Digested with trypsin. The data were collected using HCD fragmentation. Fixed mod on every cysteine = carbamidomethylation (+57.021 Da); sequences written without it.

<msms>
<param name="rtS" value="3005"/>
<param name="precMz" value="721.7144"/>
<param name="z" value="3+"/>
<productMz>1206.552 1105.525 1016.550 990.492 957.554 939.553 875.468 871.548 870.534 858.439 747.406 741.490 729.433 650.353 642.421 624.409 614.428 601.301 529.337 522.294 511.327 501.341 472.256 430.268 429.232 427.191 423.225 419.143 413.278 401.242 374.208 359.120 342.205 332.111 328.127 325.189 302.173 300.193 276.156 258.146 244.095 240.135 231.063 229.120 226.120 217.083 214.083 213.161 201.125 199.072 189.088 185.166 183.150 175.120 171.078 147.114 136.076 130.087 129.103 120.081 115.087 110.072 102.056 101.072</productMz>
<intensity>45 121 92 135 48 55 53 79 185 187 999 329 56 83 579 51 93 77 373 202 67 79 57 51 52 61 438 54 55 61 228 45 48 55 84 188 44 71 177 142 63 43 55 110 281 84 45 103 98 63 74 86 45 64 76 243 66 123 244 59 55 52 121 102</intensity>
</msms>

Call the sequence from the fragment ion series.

Precursor: m/z 721.7144; charge: 3+; neutral mass: 2162.121 Da.

In the y series, reading runs from the C-terminus and begins at water plus a proton (19.018):
y1 147.114: +128.096 = K
y2 276.156: +129.042 = E
y3 423.225: +147.069 = F
y4 522.294: +99.069 = V
y5 650.353: +128.059 = Q
y6 747.406: +97.053 = P
y7 875.468: +128.062 = Q
y8 990.492: +115.024 = D
y9 1105.525: +115.033 = D
Last y ion to whole peptide (MH+): 1057.60 = a stretch that the mass alone does not identify

b series, N-terminal end first, starting from the mass of a proton (1.007):
b ion 430.268: +429.261 = a stretch that the mass alone does not identify
b ion 529.337: +99.069 = V
b ion 642.421: +113.084 = L/I
b ion 741.490: +99.069 = V
b ion 870.534: +129.044 = E

The complement of y 1105.525 lies 188.08 from b 870.534: a gap that fits G + M, or S + T (order open)

These steps get as far as [gap 429.261]VLVE[gap 188.08]DDQPQVFEK, leaving the gaps open. L stands for leucine or isoleucine, which have the same mass.

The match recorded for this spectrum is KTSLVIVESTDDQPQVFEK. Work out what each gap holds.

429.261: KTSL, 429.259 by calculation
188.08: ST, 188.080 by calculation
The whole peptide comes to 2162.111 Da, against 2162.121 measured.

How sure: secure, 99%
Identified fragments:
- 101.072: imm Q
- 102.056: imm E
- 120.081: imm F
- 129.103: y1-H2O
- 130.087: y1-NH3
- 147.114: y1
- 171.078: TS-H2O internal
- 185.166: LV-CO internal
- 189.088: TS internal
- 199.072: ES-H2O internal
- 201.125: SL internal
- 213.161: LV internal
- 217.083: ES internal
- 226.120: QP internal
- 229.120: VE internal
- 231.063: DD internal
- 244.095: DQ internal
- 258.146: y2-H2O
- 276.156: y2
- 300.193: SLV internal
- 302.173: TSL internal
- 325.189: PQV internal
- 332.111: TDD internal
- 342.205: IVE internal
- 359.120: DDQ internal
- 374.208: y6(2+)
- 401.242: TSLV internal
- 413.278: SLVI internal
- 419.143: STDD internal
- 423.225: y3
- 429.232: y7-H2O(2+)
- 430.268: b4
- 472.256: PQVF internal
- 501.341: a5
- 511.327: b5-H2O
- 522.294: y4
- 529.337: b5
- 601.301: PQVFE internal
- 614.428: a6
- 624.409: b6-H2O
- 642.421: b6
- 650.353: y5
- 741.490: b7
- 747.406: y6
- 858.439: y7-NH3
- 870.534: b8
- 875.468: y7
- 939.553: b9-H2O
- 990.492: y8
- 1105.525: y9